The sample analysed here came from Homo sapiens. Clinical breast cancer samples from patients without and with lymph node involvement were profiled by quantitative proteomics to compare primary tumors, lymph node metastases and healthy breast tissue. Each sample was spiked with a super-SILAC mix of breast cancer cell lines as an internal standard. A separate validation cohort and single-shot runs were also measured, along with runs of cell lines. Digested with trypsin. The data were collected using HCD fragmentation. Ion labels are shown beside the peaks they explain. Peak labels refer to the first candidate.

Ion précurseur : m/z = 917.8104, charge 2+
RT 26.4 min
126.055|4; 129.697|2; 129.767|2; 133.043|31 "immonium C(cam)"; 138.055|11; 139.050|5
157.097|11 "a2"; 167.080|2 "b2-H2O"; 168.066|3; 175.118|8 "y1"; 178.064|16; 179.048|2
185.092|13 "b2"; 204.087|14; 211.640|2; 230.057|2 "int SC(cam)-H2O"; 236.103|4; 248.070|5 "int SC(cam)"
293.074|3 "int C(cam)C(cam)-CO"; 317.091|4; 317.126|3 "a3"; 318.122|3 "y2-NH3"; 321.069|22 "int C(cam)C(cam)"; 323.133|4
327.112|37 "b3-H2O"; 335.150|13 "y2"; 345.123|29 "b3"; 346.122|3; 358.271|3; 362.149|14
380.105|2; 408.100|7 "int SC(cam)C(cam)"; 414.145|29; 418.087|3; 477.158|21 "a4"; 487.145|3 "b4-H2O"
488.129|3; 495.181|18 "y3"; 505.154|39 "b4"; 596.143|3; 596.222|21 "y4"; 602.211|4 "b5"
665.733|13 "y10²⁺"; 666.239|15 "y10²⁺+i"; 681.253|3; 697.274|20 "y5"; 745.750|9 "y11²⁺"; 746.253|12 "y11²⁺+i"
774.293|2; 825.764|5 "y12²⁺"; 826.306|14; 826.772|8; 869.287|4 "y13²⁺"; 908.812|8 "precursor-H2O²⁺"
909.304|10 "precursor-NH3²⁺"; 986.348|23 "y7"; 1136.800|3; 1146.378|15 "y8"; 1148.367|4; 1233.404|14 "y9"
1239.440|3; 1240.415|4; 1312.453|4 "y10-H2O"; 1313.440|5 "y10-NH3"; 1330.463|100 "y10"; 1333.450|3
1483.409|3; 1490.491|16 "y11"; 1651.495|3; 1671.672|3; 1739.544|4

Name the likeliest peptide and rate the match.
PSC(cam)C(cam)PSC(cam)C(cam)Q(deam)TTC(cam)C(cam)R, near certain, 99%

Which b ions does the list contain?
b2, b3, b4 and b5.

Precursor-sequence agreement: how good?
Taking 917.8088 as the calculated m/z, the error equals +1.7 ppm.